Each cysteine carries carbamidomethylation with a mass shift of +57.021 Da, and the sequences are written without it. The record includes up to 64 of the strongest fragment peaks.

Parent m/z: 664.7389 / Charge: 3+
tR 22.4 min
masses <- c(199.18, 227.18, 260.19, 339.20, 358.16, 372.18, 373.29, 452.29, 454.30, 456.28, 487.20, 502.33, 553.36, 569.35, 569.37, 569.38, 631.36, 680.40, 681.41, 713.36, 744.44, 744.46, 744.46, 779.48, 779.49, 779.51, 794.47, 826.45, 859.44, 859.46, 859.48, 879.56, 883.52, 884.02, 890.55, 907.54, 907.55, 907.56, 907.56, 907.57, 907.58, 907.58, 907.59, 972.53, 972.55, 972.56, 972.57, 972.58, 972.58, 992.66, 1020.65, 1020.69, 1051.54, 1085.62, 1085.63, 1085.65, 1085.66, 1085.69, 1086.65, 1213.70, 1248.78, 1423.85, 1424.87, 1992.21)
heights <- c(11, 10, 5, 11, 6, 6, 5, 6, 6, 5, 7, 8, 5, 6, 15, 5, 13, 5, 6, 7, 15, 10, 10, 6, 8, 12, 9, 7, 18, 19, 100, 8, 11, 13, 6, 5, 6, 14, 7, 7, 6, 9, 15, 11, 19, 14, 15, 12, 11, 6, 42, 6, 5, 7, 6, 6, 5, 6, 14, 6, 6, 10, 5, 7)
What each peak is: 199.18 a2 | 227.18 b2 | 260.19 y2 | 358.16 int. DIE | 372.18 int. IEE | 373.29 y3 | 452.29 b4-18 | 502.33 y4 | 569.37 b5 | 631.36 y5 | 680.40 int. PLQLID | 744.44 y6 | 779.49 b7 | 859.48 y7 | 883.52 y15^2 | 884.02 y15^2 isotope | 890.55 b8-17 | 907.56 b8 | 972.56 y8 | 992.66 a9 | 1020.65 b9 | 1085.65 y9 | 1213.70 y10 | 1248.78 b11 | 1423.85 y12 | 1992.21 precursor
Ranking:
1. LLDKVPLQLIDIEELLK - 0.99
Elemental formula: C93H162N20O27; Calculated mass: 1991.1918 Da; Explained intensity: 50%; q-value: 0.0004; Observed mass: 1991.195 Da

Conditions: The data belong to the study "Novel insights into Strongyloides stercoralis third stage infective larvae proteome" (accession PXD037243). The sample comes from Strongyloides stercoralis. The study characterises the proteome of Strongyloides stercoralis infective third-stage larvae (iL3) cultured from the stool of an infected person. Identified proteins were annotated by GO and InterPro terms and screened for low homology and predicted B-cell epitopes to propose serodiagnostic candidates. There is no comparison between conditions. Peptides were produced with trypsin as the protease. The instrument in this experiment was TripleTOF 5600.